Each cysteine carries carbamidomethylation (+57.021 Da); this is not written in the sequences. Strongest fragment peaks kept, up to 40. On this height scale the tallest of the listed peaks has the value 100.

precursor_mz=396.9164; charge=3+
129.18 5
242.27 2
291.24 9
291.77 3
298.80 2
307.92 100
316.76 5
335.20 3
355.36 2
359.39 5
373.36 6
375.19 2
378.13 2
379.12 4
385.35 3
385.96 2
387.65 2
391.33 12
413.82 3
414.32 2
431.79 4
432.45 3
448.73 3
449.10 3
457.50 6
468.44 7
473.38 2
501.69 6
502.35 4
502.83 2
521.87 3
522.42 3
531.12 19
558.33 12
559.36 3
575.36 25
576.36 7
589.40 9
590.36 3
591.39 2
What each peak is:
- 307.92: y5^2
- 575.36: b5
- 531.12: y9^2
- 558.33: b5-NH3
- 391.33: precursor-H2O^3
- 576.36: b5+i
- 373.36: y3
- 457.50: y8^2
- 129.18: y1-H2O
- 413.82: y7^2
- 559.36: b5-NH3+i
- 335.20: a3
- 355.36: y3-H2O
Sequence: KFSPDLKLLK, 99%
Modified residues: none
Monoisotopic mass: 1187.7278 Da
Error: -0.4 ppm
Explained intensity: 68%
Protein: Microprocessor complex subunit DGCR8 (DGCR8, Q8WYQ5)
Precursor neutral mass: 1187.727 Da

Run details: This sample is of Homo sapiens origin. Protein cleavage by trypsin. Instrument = Orbitrap Fusion; fragmentation = CID. Fragment m/z values are accurate only to about 0.5.